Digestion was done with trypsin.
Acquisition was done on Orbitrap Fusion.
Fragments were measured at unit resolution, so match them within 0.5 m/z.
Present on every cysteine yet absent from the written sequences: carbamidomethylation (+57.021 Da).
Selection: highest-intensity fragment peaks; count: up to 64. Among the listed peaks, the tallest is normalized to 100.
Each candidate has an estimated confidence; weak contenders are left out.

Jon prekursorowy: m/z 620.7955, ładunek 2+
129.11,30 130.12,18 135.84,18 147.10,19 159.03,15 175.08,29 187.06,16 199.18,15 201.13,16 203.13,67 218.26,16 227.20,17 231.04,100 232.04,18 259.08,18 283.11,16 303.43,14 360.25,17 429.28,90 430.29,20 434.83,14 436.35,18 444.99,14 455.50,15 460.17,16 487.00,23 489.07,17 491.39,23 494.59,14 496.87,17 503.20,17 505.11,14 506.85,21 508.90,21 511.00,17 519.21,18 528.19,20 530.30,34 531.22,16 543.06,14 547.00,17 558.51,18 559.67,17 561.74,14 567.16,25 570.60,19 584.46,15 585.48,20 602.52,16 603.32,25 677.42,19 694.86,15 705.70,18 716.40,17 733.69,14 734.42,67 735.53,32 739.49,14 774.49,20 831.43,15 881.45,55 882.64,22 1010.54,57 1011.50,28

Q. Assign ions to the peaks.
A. 147.10: y1, 218.26: y2, 429.28: y4, 530.30: y5, 677.42: y6, 734.42: y7, 881.45: y8, 1010.54: y9, 231.04: b2, 360.25: b3, 129.11: y1-H2O, 201.13: y2-NH3, 716.40: y7-H2O, 203.13: a2, 430.29: y4 M+1, 531.22: y5 M+1, 735.53: y7 M+1, 882.64: y8 M+1, 1011.50: y9 M+1

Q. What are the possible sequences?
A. TEEFGFTPNAK
Conf.: 0.99

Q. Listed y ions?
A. y1, y2, y4, y5, y6, y7, y8 and y9.

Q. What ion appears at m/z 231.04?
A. The signal at m/z 231.04 is annotated b2: the first 2 residues (TE), charge 1+.